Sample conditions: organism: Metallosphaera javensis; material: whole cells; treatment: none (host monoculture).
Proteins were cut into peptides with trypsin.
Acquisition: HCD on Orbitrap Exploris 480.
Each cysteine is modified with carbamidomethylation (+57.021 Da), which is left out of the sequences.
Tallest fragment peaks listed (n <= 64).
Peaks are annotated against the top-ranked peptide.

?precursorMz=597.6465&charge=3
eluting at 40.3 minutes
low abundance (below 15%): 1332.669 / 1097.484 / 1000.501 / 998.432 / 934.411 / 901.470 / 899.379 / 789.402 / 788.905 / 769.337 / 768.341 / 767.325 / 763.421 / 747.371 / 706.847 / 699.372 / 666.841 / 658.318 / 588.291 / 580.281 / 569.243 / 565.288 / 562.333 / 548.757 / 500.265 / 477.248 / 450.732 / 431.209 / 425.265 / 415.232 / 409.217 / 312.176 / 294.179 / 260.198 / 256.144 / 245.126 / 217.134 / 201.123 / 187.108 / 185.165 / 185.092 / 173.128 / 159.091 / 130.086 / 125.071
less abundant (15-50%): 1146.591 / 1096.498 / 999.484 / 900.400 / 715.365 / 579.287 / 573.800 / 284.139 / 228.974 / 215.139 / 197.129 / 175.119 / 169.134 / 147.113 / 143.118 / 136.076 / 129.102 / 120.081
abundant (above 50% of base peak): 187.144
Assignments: 187.14 = a2 | 120.08 = imm. F | 215.14 = b2 | 175.12 = y1 | 284.14 = PW internal | 573.80 = y9²⁺ | 715.37 = y11²⁺ | 197.13 = b2-H2O | 1146.59 = y9 | 666.84 = y10²⁺ | 431.21 = FPW internal | 256.14 = PW-CO internal | 159.09 = imm. W | 425.27 = y3 | 789.40 = y12²⁺ M+1 | 312.18 = y2 | 477.25 = y11³⁺ | 1332.67 = y10 | 500.27 = y8²⁺ | 565.29 = y9-NH3²⁺ | 788.91 = y12²⁺ | 450.73 = y7²⁺ | 217.13 = FP-CO internal | 658.32 = y10-NH3²⁺ | 245.13 = FP internal | 706.85 = y11-NH3²⁺ | 699.37 = y5 | 187.11 = VS internal
Matches:
#1 TIFPWFVSNHHLHR | very strong, 99%
Formula: C86H119N25O18; Calculated mass: 1789.9165 Da; Precursor mass error: +0.7 ppm; Cleavages seen: 10 of 13; Stretches of unproven order: T1-I2, S8-N9